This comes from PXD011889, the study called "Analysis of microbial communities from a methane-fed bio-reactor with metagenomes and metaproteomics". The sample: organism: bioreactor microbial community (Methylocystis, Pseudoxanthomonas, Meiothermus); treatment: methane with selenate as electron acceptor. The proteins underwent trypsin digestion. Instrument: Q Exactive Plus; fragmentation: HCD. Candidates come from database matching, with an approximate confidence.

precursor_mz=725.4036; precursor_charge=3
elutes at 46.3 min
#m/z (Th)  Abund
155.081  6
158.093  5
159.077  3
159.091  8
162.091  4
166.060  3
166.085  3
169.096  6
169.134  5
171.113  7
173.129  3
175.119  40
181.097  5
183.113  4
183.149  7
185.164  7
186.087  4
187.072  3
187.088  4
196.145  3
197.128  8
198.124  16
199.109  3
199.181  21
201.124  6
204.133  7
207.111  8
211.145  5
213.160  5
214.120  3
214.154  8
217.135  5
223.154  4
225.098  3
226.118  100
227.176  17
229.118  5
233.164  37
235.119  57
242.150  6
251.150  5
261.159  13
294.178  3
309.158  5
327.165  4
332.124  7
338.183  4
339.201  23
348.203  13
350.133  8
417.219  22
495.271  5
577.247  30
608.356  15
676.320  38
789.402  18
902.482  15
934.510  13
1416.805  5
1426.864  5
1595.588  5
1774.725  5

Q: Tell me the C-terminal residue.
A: R, that is, arginine.

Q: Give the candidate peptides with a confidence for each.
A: LFPHLPTQPQLLIVC[Carbamidomethyl]GGGAR
Confidence: 0.99
Runners-up: none

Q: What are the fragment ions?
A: 175.119 [y1], 417.219 [y5], 577.247 [y6], 676.320 [y7], 789.402 [y8], 902.482 [y9], 261.159 [b2], 495.271 [b4], 608.356 [b5], 934.510 [b8], 158.093 [y1-NH3], 233.164 [a2], 186.087 [int GGA], 309.158 [int PTQ-H2O], 327.165 [int PTQ], 339.201 [int PQL], 348.203 [int PHL]

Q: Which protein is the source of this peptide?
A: Anhydro-N-acetylmuramic acid kinase (anmK, A0A3G8M3B6, Methylocystis rosea), residues 281 to 300.

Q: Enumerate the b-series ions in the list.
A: b2, b4, b5 and b8.

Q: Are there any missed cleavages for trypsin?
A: Zero missed sites.